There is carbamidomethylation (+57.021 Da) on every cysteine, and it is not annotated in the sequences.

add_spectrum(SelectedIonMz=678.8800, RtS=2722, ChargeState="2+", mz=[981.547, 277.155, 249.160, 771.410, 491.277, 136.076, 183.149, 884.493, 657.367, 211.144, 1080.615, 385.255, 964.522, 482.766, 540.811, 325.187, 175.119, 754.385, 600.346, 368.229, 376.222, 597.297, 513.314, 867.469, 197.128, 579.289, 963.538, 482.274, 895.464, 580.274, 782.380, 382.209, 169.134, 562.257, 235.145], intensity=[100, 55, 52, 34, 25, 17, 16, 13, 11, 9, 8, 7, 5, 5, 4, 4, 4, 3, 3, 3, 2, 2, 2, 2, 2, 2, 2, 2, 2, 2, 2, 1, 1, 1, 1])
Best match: LYVPLNGSQPIR, 90%
Mods: none
Error: -7.9 ppm
Observed mass: 1355.745 Da
Order not fixed by the main ion series: L1-Y2, P10-I11
Annotated peaks: y1 (175.119) | y3 (385.255) | y4 (513.314) | y5 (600.346) | y6 (657.367) | y7 (771.410) | y8 (884.493) | y9 (981.547) | y9(2+) (491.277) | y10 (1080.615) | y10(2+) (540.811) | b2 (277.155) | b3 (376.222) | y3-NH3 (368.229) | y7-NH3 (754.385) | y8-NH3 (867.469) | y9-H2O (963.538) | y9-NH3 (964.522) | y9-H2O(2+) (482.274) | y9-NH3(2+) (482.766) | a2 (249.160) | int. VP-CO (169.134) | int. PL-CO (183.149) | int. VP (197.128) | int. PL (211.144) | int. PLN (325.187) | int. PLNG (382.209) | int. PLNGSQ (597.297) | imm(Y) (136.076)

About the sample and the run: Sample source (organism): Homo sapiens. Fragmentation used: HCD.